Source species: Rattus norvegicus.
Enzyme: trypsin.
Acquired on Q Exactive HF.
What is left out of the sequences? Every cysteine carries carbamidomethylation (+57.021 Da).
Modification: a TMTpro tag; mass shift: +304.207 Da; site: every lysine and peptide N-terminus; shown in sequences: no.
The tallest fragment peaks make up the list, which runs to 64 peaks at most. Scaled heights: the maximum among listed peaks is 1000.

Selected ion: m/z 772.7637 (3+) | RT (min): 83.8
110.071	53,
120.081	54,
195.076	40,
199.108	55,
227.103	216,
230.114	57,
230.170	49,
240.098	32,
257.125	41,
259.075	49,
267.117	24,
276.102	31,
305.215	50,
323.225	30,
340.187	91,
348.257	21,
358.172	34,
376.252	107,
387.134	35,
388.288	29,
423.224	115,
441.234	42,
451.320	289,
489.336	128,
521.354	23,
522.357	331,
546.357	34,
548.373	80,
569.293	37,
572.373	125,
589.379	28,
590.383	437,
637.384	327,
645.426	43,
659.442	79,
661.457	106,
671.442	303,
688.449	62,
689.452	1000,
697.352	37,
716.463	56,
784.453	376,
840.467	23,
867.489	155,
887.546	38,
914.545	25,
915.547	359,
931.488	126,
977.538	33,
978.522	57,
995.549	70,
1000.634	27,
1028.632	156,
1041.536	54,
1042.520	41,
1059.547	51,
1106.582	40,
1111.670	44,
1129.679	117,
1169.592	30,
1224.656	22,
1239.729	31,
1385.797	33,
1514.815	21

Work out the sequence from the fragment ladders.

The precursor at m/z 772.7637 with charge 3+ has a neutral mass of 2315.269 Da.

Take water plus a proton (19.018) as the start and read the y series from the C-terminus:
y1 451.320: +432.302 = K(+304.21)
y2 522.357: +71.037 = A
y3 637.384: +115.027 = D
y4 784.453: +147.069 = F
y5 931.488: +147.035 = M(+15.99)
y6 1059.547: +128.059 = Q
Taking the last y ion from MH+ leaves 1256.73 = an unread stretch

Start at 1.007 (a proton) and follow the b series from the N-terminus:
b1 376.252: +375.245 = A with the terminal +304.21
b2 489.336: +113.084 = L/I
b3 590.383: +101.047 = T
b4 689.452: +99.069 = V
b6 915.547: +226.095 = a gap that could be E + P
b7 1028.632: +113.085 = L/I
b8 1129.679: +101.047 = T
b10 1385.797: +256.118 = a gap consistent with Q + Q

Given the precursor mass, the b ion at 1129.679 and the y ion at 1059.547 break bonds that are 128.06 apart: Q

Sequence with mass gaps: ALTV{226.095}LTQQM[Oxidation]FDAK. Any L could be I.

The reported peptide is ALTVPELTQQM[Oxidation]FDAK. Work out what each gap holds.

The gap of 226.095 is PE, calculated 226.095.
Total: 2315.269 Da calculated, 2315.269 Da from the precursor.

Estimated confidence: 99%
Fragment ions: 451.320 [y1] | 522.357 [y2] | 637.384 [y3] | 784.453 [y4] | 931.488 [y5] | 1059.547 [y6] | 376.252 [b1] | 489.336 [b2] | 590.383 [b3] | 689.452 [b4] | 915.547 [b6] | 1028.632 [b7] | 1129.679 [b8] | 1385.797 [b10] | 867.489 [y5-64] | 995.549 [y6-64] | 1041.536 [y6-18] | 1042.520 [y6-17] | 1169.592 [y7-18] | 1224.656 [y8-64] | 572.373 [b3-18] | 671.442 [b4-18] | 1111.670 [b8-18] | 1239.729 [b9-18] | 1514.815 [b11-18] | 348.257 [a1] | 661.457 [a4] | 1000.634 [a7] | 199.108 [PE-28 internal] | 227.103 [PE internal] | 230.114 [TQ internal] | 257.125 [QQ internal] | 276.102 [QM[Oxidation] internal] | 340.187 [PEL internal] | 358.172 [TQQ internal] | 441.234 [PELT internal] | 569.293 [PELTQ internal] | 697.352 [PELTQQ internal] | 120.081 [imm F] | 305.215 [cleaved tag]